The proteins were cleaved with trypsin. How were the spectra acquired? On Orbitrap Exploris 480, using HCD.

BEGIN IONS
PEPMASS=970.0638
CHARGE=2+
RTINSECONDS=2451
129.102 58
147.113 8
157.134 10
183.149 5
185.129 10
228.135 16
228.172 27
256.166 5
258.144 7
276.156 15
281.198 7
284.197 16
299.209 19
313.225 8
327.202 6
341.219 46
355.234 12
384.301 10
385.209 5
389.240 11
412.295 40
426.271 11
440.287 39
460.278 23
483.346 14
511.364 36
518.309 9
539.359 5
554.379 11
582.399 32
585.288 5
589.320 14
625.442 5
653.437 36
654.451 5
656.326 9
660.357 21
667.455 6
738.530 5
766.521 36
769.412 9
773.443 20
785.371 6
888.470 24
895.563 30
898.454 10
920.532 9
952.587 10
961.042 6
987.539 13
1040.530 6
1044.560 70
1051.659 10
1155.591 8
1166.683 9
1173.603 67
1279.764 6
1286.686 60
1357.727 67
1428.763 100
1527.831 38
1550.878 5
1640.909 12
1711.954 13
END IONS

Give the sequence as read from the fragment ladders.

For the precursor at m/z 970.0638 in charge state 2+, the neutral mass is 1938.113 Da.

The y series goes from the C-terminus, and its starting value is water plus a proton (19.018):
y1 147.113: +128.095 = K
y2 276.156: +129.043 = E
y3 389.240: +113.084 = L/I
y4 460.278: +71.038 = A
y5 589.320: +129.042 = E
y6 660.357: +71.037 = A
y7 773.443: +113.086 = L/I
y8 888.470: +115.027 = D
y9 987.539: +99.069 = V
y10 1044.560: +57.021 = G
y11 1173.603: +129.043 = E
y12 1286.686: +113.083 = L/I
y13 1357.727: +71.041 = A
y14 1428.763: +71.036 = A
y15 1527.831: +99.068 = V
y16 1640.909: +113.078 = L/I
y17 1711.954: +71.045 = A
What is left from the last y ion to MH+: 227.17 = a gap that may be K + V (this step gives no order)

b-ion ladder, read starting at the N-terminus, from a single proton (1.007):
b2 228.172: +227.165 = a gap that may be K + V (this step gives no order)
b3 299.209: +71.037 = A
b4 412.295: +113.086 = L/I
b5 511.364: +99.069 = V
b6 582.399: +71.035 = A
b7 653.437: +71.038 = A
b8 766.521: +113.084 = L/I
b9 895.563: +129.042 = E
b10 952.587: +57.024 = G
b11 1051.659: +99.072 = V
b12 1166.683: +115.024 = D
b13 1279.764: +113.081 = L/I
b ion 1550.878: +271.114 = a gap that may be D + R (this step gives no order)
Going from the last b ion to the whole peptide (MH+ minus water): 370.23 = a gap, left open

Sequence with mass gaps: <gap 227.165>ALVAALEGVDLAEALEK. L = Leu or Ile.

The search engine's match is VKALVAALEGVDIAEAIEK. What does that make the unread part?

227.165 Da is VK, whose residues add up to 227.163.
The whole peptide comes to 1938.104 Da, against 1938.113 measured.

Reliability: confident
Assigned peaks:
- y1-H2O, 129.10
- y1, 147.11
- internal-AL-CO, 157.13
- internal-AL, 185.13
- b2, 228.17
- internal-AAL, 256.17
- y2-H2O, 258.14
- y2, 276.16
- b3-H2O, 281.20
- internal-ALV, 284.20
- b3, 299.21
- internal-KAL, 313.23
- internal-ALVA, 355.23
- internal-AALE, 385.21
- y3, 389.24
- b4, 412.30
- y4, 460.28
- b5, 511.36
- b6, 582.40
- y5, 589.32
- a7, 625.44
- b7, 653.44
- y6, 660.36
- a8, 738.53
- b8, 766.52
- y7, 773.44
- y8, 888.47
- b9, 895.56
- y18++, 920.53
- b10, 952.59
- y9, 987.54
- y10, 1044.56
- b11, 1051.66
- y11-H2O, 1155.59
- b12, 1166.68
- y11, 1173.60
- b13, 1279.76
- y12, 1286.69
- y13, 1357.73
- y14, 1428.76
- y15, 1527.83
- b16, 1550.88
- y16, 1640.91
- y17, 1711.95